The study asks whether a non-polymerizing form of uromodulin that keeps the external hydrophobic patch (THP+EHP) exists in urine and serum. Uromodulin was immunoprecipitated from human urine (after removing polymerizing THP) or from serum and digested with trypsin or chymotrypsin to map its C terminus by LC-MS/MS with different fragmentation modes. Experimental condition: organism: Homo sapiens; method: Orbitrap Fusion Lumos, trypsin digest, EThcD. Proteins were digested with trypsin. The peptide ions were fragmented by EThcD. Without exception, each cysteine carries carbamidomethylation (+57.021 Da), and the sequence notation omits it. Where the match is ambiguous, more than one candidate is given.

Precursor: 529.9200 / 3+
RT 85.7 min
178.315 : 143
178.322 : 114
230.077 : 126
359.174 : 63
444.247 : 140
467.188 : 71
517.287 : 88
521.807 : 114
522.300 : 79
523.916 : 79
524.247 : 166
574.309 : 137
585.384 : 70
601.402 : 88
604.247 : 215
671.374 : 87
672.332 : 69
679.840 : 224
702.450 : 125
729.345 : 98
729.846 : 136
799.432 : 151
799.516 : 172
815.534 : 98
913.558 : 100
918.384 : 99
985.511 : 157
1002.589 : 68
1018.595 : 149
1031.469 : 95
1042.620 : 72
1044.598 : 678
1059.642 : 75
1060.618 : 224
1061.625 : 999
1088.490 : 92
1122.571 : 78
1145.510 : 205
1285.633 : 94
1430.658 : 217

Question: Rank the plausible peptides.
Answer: NDGYHWQIGGWVR
Conf.: secure, 99%

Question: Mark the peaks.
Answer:
m/z 679.840: y11²⁺
m/z 1430.658: c12
m/z 604.247: c5
m/z 1145.510: c10
m/z 524.247: parent-NH3³⁺
m/z 985.511: z8
m/z 799.432: z7
m/z 444.247: z3
m/z 574.309: y5
m/z 729.846: z12²⁺ M+1
m/z 230.077: b2
m/z 918.384: c7
m/z 729.345: z12²⁺
m/z 1031.469: c8
m/z 1285.633: z10
m/z 1088.490: c9
m/z 517.287: y4
m/z 671.374: z6
m/z 523.916: parent-H2O³⁺
m/z 1122.571: z9
m/z 467.188: c4
Looks chimeric with: MNLTLVITR [z=2] - b3 359.174, y5 601.402, y6 702.450, y7 815.534